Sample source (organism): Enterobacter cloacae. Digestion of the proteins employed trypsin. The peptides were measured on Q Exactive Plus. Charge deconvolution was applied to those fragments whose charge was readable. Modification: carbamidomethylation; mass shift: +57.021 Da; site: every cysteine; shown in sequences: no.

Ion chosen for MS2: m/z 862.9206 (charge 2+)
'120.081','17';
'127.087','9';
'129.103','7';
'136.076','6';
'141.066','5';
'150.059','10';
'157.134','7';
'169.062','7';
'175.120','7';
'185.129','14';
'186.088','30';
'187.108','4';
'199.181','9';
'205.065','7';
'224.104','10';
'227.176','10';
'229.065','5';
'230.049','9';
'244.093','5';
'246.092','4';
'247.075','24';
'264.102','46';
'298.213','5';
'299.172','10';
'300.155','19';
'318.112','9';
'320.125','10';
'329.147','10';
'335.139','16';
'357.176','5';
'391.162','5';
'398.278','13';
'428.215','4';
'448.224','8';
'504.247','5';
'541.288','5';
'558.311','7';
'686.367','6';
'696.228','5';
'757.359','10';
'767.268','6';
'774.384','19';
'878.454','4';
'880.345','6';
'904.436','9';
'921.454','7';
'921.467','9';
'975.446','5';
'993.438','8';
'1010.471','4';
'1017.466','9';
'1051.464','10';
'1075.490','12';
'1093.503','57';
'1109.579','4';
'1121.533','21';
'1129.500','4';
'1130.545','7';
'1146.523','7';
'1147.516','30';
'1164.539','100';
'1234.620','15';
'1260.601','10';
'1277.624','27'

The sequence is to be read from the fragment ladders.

A precursor at m/z 862.9206 with charge 2+ means a neutral mass of 1723.827 Da.

y series (read from the C-terminus; start 19.018, water plus a proton):
y1 150.059: +131.041 = M
y2 264.102: +114.043 = N
y3 335.139: +71.037 = A
y4 448.224: +113.085 = L/I
How far from the last y ion to MH+? 1276.61 = unidentified residues

Reading the b ions from the N-terminus, with a proton (1.007) as the start:
b2 227.176: +226.169 = a gap consistent with L/I + L/I
b3 398.278: +171.102 = K(+43.01)
b4 558.311: +160.033 = C(+57.02)
b6 774.384: +216.073 = possibly D + T, or E + S
b7 921.454: +147.070 = F
b9 1093.503: +172.049 = possibly D + G
b10 1164.539: +71.036 = A
b11 1277.624: +113.085 = L/I

What the steps support is <226.169>K(carb)C<216.073>F<172.049>ALLANM; they leave the rest open. Leu and Ile weigh the same, so both are written L.

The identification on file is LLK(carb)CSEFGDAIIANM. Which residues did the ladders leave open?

226.169 Da is LL, whose residues add up to 226.168.
216.073 Da is SE, whose residues add up to 216.075.
172.049 Da is GD, whose residues add up to 172.048.
Calculated mass 1723.827 Da; observed 1723.827 Da.

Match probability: 85%
Identified fragments: 1164.539 -> b10; 1093.503 -> b9; 264.102 -> y2; 1147.516 -> b10-17; 186.088 -> AN internal; 1277.624 -> b11; 247.075 -> y2-17; 774.384 -> b6; 300.155 -> DAI internal; 120.081 -> imm F; 335.139 -> y3; 185.129 -> AI internal; 398.278 -> b3; 1075.490 -> b9-18; 1260.601 -> b11-17; 299.172 -> IAN internal; 150.059 -> y1; 757.359 -> b6-17; 227.176 -> b2; 320.125 -> FGD internal; 318.112 -> y3-17; 199.181 -> a2; 448.224 -> y4; 1146.523 -> b10-18; 921.454 -> b7; 558.311 -> b4; 157.134 -> AI-28 internal; 391.162 -> FGDA internal; 298.213 -> AII internal; 244.093 -> GDA internal; 357.176 -> GDAI internal; 246.092 -> y2-18